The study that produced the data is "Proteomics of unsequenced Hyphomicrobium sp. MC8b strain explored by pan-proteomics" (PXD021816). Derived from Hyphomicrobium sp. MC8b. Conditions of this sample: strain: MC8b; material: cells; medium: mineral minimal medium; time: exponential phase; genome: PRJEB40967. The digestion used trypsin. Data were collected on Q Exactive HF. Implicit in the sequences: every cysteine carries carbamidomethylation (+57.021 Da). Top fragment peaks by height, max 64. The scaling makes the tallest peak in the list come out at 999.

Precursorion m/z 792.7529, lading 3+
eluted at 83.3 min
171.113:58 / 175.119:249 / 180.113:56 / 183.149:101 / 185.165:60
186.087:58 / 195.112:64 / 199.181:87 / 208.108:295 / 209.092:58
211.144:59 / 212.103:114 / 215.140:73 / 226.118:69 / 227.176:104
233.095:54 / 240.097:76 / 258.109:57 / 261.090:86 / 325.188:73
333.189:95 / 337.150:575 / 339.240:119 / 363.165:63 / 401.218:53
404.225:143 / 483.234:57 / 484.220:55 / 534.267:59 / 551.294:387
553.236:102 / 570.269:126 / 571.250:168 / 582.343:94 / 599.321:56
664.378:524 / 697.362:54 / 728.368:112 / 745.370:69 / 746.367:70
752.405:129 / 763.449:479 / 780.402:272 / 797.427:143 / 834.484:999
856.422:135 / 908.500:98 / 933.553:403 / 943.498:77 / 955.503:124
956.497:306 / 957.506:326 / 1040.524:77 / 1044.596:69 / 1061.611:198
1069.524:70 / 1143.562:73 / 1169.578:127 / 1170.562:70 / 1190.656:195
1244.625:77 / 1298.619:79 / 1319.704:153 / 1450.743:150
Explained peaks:
171.11  internal VA
175.12  y_1
183.15  internal PL-28
208.11  b_2-18
209.09  b_2-17
211.14  internal PL
226.12  b_2
233.10  internal ME-28
240.10  internal EQ-18
258.11  internal EQ
261.09  internal ME
333.19  y_3
337.15  b_3-17
339.24  internal PLK
363.17  internal QFS
404.23  y_4
483.23  b_4-18
484.22  b_4-17
534.27  y_5-17
551.29  y_5
570.27  b_5-18
571.25  b_5-17
599.32  internal PLKME
664.38  y_6
728.37  internal PLKMEE
763.45  y_7
780.40  b_7-18
834.48  y_8
908.50  b_8-18
933.55  y_9
1040.52  b_9-17
1061.61  y_10
1169.58  b_10-17
1190.66  y_11
1298.62  b_11-17
1319.70  y_12
1450.74  y_13
Plausible peptides:
  QPQFSPLKMEEQVAVIFAGTR	99%
Modified residues: none
Monoisotopic mass: 2375.2308 Da
Error: +2.6 ppm
Explained intensity: 72%
Bonds covered: 13 of 20
Residues the ladder does not order: Q1-P2, Q3-K8, G19-T20